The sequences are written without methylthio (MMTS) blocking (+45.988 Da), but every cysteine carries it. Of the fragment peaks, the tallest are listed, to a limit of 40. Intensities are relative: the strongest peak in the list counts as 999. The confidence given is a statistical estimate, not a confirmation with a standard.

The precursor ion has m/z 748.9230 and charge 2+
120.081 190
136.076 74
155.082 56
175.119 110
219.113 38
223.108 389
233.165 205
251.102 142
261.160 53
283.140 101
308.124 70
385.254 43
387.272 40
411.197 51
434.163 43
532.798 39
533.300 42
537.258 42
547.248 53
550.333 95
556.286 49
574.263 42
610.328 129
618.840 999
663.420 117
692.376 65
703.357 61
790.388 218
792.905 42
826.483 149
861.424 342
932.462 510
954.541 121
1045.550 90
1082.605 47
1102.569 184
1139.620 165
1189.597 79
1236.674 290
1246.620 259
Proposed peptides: {"LFPGQQYLYVLR": "99%"}
PTMs: none
Molecular formula: C73H109N17O17
Explained intensity: 53%
Backbone bonds with an ion: 10 of 11
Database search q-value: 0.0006
From protein: Ceruloplasmin (Cp, P13635)
Location: 149-160
Species: Rattus norvegicus
Order not shown by the fragments: V10-L11
Fragment assignments: y1 175.12, y3 387.27, y4 550.33, y5 663.42, y6 826.48, y7 954.54, y8 1082.61, y9 1139.62, y10 1236.67, y10^2 618.84, y11^2 692.38, b2 261.16, y10-NH3^2 610.33, a2 233.17, internal PG 155.08, internal PGQ 283.14, internal PGQQ 411.20, internal PGQQY 574.26, imm(F) 120.08, imm(Y) 136.08

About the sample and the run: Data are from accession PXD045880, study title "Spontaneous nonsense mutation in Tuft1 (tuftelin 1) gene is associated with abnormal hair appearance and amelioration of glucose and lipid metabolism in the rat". Species: Rattus norvegicus. Conditions of this sample: strain: BXH6 recombinant inbred; material: liver; genotype: wild type. The protease used was trypsin. Which instrument and fragmentation? Orbitrap Exploris 480 and HCD.